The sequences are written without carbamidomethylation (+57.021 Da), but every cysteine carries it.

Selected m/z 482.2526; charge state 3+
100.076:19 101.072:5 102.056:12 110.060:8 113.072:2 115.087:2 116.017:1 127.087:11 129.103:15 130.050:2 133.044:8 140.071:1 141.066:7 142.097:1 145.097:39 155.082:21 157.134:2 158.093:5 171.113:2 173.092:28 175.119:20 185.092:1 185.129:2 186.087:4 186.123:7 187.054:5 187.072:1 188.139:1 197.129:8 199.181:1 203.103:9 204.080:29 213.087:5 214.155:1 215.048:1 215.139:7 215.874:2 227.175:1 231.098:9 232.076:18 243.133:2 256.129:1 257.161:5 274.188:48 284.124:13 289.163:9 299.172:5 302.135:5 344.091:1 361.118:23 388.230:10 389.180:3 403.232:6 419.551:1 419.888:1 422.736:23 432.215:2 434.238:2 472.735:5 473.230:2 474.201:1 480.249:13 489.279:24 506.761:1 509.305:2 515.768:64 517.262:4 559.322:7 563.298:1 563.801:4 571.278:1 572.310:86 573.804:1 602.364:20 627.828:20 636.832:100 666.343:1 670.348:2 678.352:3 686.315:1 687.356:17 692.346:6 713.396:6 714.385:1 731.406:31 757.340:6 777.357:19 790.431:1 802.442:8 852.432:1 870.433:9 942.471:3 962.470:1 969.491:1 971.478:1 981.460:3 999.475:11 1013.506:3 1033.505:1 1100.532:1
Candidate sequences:
1. ATELADREGVEVR, probability 99%
Mods: none | Elemental formula: C59H101N19O23 | Calculated monoisotopic mass: 1443.7318 Da | Error: +2.9 ppm | Share of listed intensity explained: 60% | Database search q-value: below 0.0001 | Observed mass: 1443.736 Da | Order not fixed by the main ion series: R7-E8, G9-V10
Peak identities: 102.056 -> Imm-E, 145.097 -> a(2), 155.082 -> b(2)-H2O, 157.134 -> int. LA-CO, 158.093 -> y(1)-NH3, 173.092 -> b(2), 175.119 -> y(1), 185.129 -> int. LA, 187.072 -> int. AD, 203.103 -> int. TE-CO, 213.087 -> int. TE-H2O, 215.139 -> int. EL-CO, 231.098 -> int. TE, 243.133 -> int. EL, 257.161 -> y(2)-NH3, 274.188 -> y(2), 284.124 -> b(3)-H2O, 302.135 -> b(3), 403.232 -> y(3), 422.736 -> y(7)++, 480.249 -> y(8)++, 506.761 -> y(9)-H2O++, 515.768 -> y(9)++, 559.322 -> y(5), 563.801 -> y(10)-NH3++, 572.310 -> y(10)++, 627.828 -> y(11)-H2O++, 636.832 -> y(11)++, 670.348 -> y(6)-H2O, 678.352 -> y(12)-H2O++, 687.356 -> y(12)++, 942.471 -> y(8)-NH3, 1013.506 -> y(9)-NH3
Probably co-isolated: CAELTVGGR (2+), giving 232.076 -> b(2), 289.163 -> y(3), 361.118 -> b(3), 388.230 -> y(4), 474.201 -> b(4), 489.279 -> y(5), 602.364 -> y(6), 731.406 -> y(7), 802.442 -> y(8)

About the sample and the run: The sample material stems from Frankia alni ACN14a. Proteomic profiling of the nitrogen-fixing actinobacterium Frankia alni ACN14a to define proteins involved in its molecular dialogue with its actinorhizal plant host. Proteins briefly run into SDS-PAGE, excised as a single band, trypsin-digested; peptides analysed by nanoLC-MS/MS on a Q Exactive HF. Sample conditions: strain: ACN14a. Digestion enzyme: trypsin.